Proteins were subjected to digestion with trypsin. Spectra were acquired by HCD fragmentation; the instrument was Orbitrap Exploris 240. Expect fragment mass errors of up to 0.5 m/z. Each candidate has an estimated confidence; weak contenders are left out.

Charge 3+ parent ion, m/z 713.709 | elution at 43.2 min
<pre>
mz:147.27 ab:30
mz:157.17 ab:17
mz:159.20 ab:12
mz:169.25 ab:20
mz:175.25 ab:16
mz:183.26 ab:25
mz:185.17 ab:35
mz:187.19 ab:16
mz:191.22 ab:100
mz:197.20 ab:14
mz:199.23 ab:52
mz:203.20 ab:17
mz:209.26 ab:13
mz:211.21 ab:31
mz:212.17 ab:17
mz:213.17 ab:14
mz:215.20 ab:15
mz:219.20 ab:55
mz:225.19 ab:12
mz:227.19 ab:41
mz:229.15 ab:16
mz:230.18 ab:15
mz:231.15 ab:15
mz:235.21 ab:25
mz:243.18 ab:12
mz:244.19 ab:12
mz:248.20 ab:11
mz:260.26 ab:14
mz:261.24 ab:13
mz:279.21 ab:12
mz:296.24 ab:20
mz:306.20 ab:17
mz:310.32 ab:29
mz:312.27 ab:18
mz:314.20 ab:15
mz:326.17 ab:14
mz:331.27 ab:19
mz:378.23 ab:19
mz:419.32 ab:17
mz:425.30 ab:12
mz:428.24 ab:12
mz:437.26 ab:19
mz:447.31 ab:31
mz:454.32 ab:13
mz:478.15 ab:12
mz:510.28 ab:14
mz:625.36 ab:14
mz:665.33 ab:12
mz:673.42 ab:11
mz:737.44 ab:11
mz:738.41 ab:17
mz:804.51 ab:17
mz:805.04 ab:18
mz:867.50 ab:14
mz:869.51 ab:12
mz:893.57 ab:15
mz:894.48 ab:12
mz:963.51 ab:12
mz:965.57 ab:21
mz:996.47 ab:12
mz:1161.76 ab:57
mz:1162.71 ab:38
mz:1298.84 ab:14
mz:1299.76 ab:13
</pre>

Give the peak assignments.
a2 191.22, y10 1161.76, b2 219.20, y10 isotope 1162.71, y1 147.27, y8 965.57, y3 331.27, b3 306.20, y14²⁺ 804.51, y11 1298.84, y2 260.26, y11 isotope 1299.76, y6 737.44

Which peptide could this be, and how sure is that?
1. AFSPEPIVHPVLDQYDAIK | confident, 99%

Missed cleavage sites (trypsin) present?
No missed sites.

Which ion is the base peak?
The peak at m/z 191.22 is the ion a2, which here means the first 2 residues (AF), charge 1+, minus CO.